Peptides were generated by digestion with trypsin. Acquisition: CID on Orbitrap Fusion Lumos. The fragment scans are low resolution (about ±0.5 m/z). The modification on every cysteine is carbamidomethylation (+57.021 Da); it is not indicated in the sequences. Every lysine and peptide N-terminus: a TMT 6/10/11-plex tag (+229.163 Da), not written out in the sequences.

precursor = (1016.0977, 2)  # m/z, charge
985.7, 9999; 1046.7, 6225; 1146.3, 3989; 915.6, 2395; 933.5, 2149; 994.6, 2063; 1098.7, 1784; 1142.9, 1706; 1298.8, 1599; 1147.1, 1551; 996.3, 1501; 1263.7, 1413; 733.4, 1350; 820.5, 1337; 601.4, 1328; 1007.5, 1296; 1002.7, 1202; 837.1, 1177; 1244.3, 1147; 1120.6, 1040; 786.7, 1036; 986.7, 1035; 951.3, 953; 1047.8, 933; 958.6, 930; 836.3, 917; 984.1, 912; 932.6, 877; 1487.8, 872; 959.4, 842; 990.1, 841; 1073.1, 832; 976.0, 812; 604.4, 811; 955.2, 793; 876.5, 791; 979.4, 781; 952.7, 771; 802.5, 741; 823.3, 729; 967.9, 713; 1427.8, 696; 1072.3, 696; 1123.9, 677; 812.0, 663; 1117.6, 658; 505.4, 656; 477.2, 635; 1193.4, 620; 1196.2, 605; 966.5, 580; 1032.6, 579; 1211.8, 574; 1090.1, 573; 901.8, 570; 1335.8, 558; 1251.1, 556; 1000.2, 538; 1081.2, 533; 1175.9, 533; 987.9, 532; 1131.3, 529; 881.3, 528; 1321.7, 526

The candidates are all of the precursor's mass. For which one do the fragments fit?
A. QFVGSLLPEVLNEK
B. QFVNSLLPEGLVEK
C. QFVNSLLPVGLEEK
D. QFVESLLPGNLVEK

Answer: D
Totals of matched b and y ions: 4 for A, 5 for B, 5 for C and 12 for D.

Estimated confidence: high, 99%
Explained peaks: 604.4 is b3 or y3, 733.4 is b4, 802.5 is b5-H2O, 820.5 is b5, 915.6 is b6-H2O, 933.5 is b6, 985.7 is y7, 986.7 is y7 isotope, 1046.7 is b7, 1047.8 is b7 isotope, 1098.7 is y8, 1211.8 is y9, 1298.8 is y10